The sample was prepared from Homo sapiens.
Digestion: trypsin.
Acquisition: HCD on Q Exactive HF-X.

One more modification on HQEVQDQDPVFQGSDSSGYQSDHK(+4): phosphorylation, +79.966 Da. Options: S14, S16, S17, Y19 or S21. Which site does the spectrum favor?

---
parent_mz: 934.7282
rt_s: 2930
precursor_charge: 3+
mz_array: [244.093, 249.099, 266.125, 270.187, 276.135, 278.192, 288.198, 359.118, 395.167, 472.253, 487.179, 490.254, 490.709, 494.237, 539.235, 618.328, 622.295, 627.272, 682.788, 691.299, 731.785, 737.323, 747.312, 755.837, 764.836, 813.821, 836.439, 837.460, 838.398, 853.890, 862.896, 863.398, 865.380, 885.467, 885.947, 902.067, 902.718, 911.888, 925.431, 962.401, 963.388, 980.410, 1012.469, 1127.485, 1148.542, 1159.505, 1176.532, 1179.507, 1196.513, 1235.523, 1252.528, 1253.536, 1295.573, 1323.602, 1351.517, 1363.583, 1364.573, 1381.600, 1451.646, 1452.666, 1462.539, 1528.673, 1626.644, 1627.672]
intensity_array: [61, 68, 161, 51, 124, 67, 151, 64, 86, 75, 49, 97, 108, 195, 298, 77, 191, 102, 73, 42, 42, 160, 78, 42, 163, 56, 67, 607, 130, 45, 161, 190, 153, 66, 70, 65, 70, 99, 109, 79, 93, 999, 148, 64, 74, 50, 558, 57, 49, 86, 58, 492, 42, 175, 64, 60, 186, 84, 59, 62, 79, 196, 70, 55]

The answer is S14, corresponding to HQEVQDQDPVFQGS(ph)DSSGYQSDHK(+4). S14 accounts for y9 at 1012.469 and y10 at 1127.485, which S16 cannot do. Judged by y8 at 925.431, y9 at 1012.469 and y10 at 1127.485, the fit is to S14 and not to S17. Take y7 at 838.398, y8 at 925.431 and y9 at 1012.469: this evidence fits S14 and not Y19.

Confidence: almost certain, 99%
Ion assignments:
b8: 980.410
b10: 1176.532
y12-H3PO4: 1253.536
b9^2: 539.235
y14-H3PO4: 1528.673
b4: 494.237
b5: 622.295
y16-H3PO4^2 13C: 863.398
b11: 1323.602
y14-H3PO4^2: 764.836
y16-H3PO4^2: 862.896
b2: 266.125
b6: 737.323
b7: 865.380
y2: 288.198
y9: 1012.469
y7: 838.398
int. FQ: 276.135
y8: 925.431
b8^2: 490.709
y12-H3PO4^2: 627.272
y16^2: 911.888
y4: 490.254
b8-NH3: 963.388
b3: 395.167
y13-H3PO4: 1381.600
b8-H2O: 962.401
y13-NH3: 1462.539
y4-H2O: 472.253
a10: 1148.542
y14: 1626.644
b2-NH3: 249.099
parent-H3PO4^3: 902.067
int. DQD: 359.118
y10: 1127.485
y12: 1351.517
int. QD: 244.093
b12: 1451.646
y14^2: 813.821
y2-H2O: 270.187
b10-NH3: 1159.505
y11-H3PO4: 1196.513
int. QDQD: 487.179
y13-NH3^2: 731.785
y13-H3PO4^2: 691.299